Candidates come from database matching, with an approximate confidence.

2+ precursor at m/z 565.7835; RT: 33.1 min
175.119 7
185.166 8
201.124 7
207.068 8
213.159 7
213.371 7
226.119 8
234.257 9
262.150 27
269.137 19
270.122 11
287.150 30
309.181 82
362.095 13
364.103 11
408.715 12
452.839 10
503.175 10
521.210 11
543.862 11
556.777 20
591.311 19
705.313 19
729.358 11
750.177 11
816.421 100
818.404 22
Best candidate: QWPQTLDSR
Probability correct: 95%
Modified residues: none; Monoisotopic mass: 1129.5516 Da; Error: +0.7 ppm; Bonds covered: 4 of 8
Labelled peaks: y7+ at 816.421 | a2+ at 287.150 | y2+ at 262.150 | parent-H2O++ at 556.777 | y5+ at 591.311 | y7++ at 408.715 | int(PQ) at 226.119 | y1+ at 175.119

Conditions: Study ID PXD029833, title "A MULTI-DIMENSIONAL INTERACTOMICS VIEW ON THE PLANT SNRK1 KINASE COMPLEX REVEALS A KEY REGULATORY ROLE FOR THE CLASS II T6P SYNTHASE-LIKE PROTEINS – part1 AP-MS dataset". Organism(s): Arabidopsis thaliana. Protein digestion was performed with trypsin.